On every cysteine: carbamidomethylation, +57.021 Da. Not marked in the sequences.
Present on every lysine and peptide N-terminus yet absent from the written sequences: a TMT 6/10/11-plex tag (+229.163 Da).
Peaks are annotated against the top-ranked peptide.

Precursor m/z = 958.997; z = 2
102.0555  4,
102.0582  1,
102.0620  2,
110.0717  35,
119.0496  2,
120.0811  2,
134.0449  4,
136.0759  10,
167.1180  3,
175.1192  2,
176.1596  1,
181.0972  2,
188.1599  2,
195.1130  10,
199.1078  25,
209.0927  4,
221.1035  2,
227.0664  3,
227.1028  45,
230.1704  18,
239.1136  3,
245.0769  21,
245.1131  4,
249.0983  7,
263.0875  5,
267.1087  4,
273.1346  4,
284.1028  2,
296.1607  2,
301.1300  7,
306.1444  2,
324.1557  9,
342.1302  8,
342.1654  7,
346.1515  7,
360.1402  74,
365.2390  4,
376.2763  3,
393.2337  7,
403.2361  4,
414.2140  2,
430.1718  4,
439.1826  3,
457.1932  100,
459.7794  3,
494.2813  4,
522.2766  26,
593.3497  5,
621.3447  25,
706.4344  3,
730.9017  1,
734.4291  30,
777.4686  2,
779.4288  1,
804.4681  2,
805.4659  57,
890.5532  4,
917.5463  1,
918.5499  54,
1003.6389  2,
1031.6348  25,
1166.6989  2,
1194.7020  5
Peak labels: 134.0449 -> y1, 263.0875 -> y2, 360.1402 -> y3, 457.1932 -> y4, 393.2337 -> b1, 522.2766 -> b2, 621.3447 -> b3, 734.4291 -> b4, 805.4659 -> b5, 918.5499 -> b6, 1031.6348 -> b7, 1194.7020 -> b8, 730.9017 -> b10++, 779.4288 -> b11++, 245.0769 -> y2-H2O, 342.1302 -> y3-H2O, 439.1826 -> y4-H2O, 365.2390 -> a1, 494.2813 -> a2, 593.3497 -> a3, 706.4344 -> a4, 777.4686 -> a5, 890.5532 -> a6, 1003.6389 -> a7, 1166.6989 -> a8, 167.1180 -> internal PP-CO, 195.1130 -> internal PP, 199.1078 -> internal EP-CO, 209.0927 -> internal EP-H2O, 227.1028 -> internal EP, 239.1136 -> internal HE-CO, 249.0983 -> internal HE-H2O, 267.1087 -> internal HE, 273.1346 -> internal YH-CO, 301.1300 -> internal YH, 306.1444 -> internal EPP-H2O, 324.1557 -> internal EPP, 414.2140 -> internal LYH, 430.1718 -> internal YHE, 102.0555 -> imm. E, 110.0717 -> imm. H, 136.0759 -> imm. Y, 230.1704 -> tag ion
Putative peptide: YEVLALLYHEPPED - 0.99
Elemental formula: C87[13C]4H134N17[15N]O27; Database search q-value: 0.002; Source protein: Calsequestrin-1 (Casq1, O09165); Position in protein: 64-77; Taxon: Mus musculus; Observed mass: 1915.979 Da; Specificity: one end was not made by the enzyme

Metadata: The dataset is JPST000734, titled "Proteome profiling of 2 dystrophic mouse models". The sample was taken from Mus musculus. Sample details: strain: C57BL/6 background; material: tibialis anterior muscle; health: mixed: healthy and Duchenne muscular dystrophy models; multiplexed genotypes: wild type, mdx, mdx52 (3 mice each); fraction: IEF fraction 25. The digestion used trypsin. Instrument used: Q Exactive. Fragmentation used: HCD.